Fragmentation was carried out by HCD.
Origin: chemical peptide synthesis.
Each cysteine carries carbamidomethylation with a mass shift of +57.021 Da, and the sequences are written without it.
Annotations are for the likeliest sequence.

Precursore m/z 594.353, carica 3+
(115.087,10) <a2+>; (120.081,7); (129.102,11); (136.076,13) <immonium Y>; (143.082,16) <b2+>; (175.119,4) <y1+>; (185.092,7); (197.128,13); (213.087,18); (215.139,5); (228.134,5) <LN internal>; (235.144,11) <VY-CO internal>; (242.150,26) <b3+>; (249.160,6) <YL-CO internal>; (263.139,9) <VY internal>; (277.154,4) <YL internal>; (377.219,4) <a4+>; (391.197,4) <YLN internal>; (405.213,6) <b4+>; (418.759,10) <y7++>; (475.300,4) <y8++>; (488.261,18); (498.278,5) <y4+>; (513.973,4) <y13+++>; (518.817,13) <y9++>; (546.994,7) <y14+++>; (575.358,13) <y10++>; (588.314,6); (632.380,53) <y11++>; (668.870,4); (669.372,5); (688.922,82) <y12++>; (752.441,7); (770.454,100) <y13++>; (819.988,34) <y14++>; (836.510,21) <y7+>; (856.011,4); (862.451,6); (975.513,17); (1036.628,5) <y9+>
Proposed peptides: {"AAVYLNLSLPLKSVHR": "99%"}
Molecular formula: C82H137N23O21
Intensity explained: 79%
Backbone bonds with an ion: 10 of 15
Residues the ladder does not order: P10-K12, S13-H15